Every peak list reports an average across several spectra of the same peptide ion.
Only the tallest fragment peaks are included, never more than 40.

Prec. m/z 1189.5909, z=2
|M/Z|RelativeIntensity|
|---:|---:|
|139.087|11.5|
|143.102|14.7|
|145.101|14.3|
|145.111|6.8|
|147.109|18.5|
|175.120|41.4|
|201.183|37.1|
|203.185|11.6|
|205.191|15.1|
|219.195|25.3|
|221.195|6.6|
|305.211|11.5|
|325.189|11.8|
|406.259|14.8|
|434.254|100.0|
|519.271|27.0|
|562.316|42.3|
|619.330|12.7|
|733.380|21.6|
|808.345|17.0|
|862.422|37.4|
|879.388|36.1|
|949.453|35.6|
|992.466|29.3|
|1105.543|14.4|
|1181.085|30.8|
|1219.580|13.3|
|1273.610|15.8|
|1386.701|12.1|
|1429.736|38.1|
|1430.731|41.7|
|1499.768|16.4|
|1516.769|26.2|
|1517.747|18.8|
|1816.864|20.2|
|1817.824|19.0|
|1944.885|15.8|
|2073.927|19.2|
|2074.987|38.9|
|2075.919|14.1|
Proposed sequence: [iTRAQ8plex]-EQGNESPLNIIAC[Carbamidomethyl]ENMVR
Estimated confidence: firm
Calculated monoisotopic mass: 2377.1673 Da; Protein: Mannitol-1-phosphate 5-dehydrogenase (mtlD, P09424); Residues: 108-125; Taxon: Escherichia coli; Order not fixed by the main ion series: P7-L8, C13-E14, N15-V17
Assigned peaks:
434.254 b1+
562.316 b2+
1430.731 y12+ isotope
175.120 y1+
1429.736 y12+
862.422 b5+
879.388 y7+
949.453 b6+
1181.085 parent-NH3++
992.466 y8+
519.271 y4+
1516.769 y13+
733.380 b4+
1816.864 y16+
808.345 y6+
1499.768 b11+
1273.610 b9+
1944.885 y17+
406.259 a1+
1105.543 y9+
1219.580 y10+
619.330 b3+
1386.701 b10+
325.189 PLN internal
305.211 tag ion

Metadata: organism=Escherichia coli. These are HCD spectra.